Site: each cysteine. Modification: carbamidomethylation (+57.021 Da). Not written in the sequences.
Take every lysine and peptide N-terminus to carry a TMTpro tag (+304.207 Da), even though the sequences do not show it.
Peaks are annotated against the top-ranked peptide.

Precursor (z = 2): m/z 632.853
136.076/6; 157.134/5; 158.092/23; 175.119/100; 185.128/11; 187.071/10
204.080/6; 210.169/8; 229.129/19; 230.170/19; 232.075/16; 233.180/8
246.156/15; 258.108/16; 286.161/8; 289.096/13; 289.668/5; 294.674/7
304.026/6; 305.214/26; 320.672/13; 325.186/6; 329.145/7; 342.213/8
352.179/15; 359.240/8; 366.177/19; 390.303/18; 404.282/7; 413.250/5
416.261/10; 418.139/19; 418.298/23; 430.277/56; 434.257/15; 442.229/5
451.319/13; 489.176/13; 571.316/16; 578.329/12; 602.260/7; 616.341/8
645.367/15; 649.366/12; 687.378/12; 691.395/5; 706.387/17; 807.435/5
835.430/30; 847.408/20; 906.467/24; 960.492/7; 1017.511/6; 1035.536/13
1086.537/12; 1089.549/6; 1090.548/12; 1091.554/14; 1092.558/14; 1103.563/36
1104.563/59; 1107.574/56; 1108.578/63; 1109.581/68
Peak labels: 175.119 is y1 | 246.156 is y2 | 359.240 is y3 | 430.277 is y4 | 616.341 is y6 | 687.378 is y7 | 847.408 is y8 | 418.298 is b1 | 578.329 is b2 | 649.366 is b3 | 706.387 is b4 | 835.430 is b5 | 906.467 is b6 | 158.092 is y1-17 | 229.129 is y2-17 | 342.213 is y3-17 | 413.250 is y4-17 | 390.303 is a1 | 807.435 is a5 | 258.108 is int. AGE | 289.096 is int. CAG | 329.145 is int. AGEA | 418.139 is int. CAGE | 305.214 is tag ion
Peptide: ICAGEALAR [confident, 99%]
Mods: only the fixed ones
Formula: C47[13C]7H94N14[15N]2O16S
Explained intensity: 44%
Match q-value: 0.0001
Source protein: Cytochrome P450 2C11 (Cyp2c11, P08683)
Protein positions: 434-442
Taxon: Rattus norvegicus
Neutral mass: 1263.691 Da
Order not shown by the fragments: none

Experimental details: Sample: Rattus norvegicus. Sample details: strain: Wistar (RjHan:WI), male; material: liver; fraction: 2. Proteins were digested with trypsin. These are HCD spectra acquired on Q Exactive HF.